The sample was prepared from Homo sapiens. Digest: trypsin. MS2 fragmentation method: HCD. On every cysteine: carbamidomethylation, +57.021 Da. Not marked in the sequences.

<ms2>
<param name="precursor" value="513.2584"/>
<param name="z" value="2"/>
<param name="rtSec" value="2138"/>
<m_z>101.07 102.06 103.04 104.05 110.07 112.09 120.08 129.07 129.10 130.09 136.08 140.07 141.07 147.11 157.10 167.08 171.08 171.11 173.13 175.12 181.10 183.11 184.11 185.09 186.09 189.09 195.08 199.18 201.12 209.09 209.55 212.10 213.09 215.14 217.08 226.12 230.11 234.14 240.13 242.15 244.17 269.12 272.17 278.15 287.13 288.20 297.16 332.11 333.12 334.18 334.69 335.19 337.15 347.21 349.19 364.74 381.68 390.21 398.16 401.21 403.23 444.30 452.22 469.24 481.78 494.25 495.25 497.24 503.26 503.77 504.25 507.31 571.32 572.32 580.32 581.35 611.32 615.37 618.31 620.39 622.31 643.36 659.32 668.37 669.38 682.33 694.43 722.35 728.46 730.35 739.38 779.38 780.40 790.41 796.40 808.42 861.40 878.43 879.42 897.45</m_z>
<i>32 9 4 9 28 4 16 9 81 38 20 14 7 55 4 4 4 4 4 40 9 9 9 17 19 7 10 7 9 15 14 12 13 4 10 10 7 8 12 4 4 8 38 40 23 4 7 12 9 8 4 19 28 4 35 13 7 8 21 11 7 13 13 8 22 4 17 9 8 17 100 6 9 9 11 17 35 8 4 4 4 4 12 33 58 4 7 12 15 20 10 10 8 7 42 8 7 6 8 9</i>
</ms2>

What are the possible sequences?
QTGQVYAMK, probability 99%

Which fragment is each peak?
504.25 (parent-H2O++) | 129.10 (y1-H2O) | 147.11 (y1) | 796.40 (y7) | 278.15 (y2) | 130.09 (y1-NH3) | 611.32 (y5) | 349.19 (y3) | 101.07 (a1) | 287.13 (b3) | 398.16 (b4-NH3) | 136.08 (imm Y) | 730.35 (b7-H2O) | 213.09 (b2-NH3) | 212.10 (b2-H2O) | 722.35 (y6-NH3) | 659.32 (b6-H2O) | 779.38 (y7-NH3) | 739.38 (y6) | 897.45 (y8) | 104.05 (imm M) | 269.12 (b3-H2O) | 334.18 (int. VYA) | 230.11 (b2) | 861.40 (b8-H2O)

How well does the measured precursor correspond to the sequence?
Computed m/z 513.2579, giving +1.1 ppm error.

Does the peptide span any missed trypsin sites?
None present.

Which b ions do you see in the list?
b2 and b3.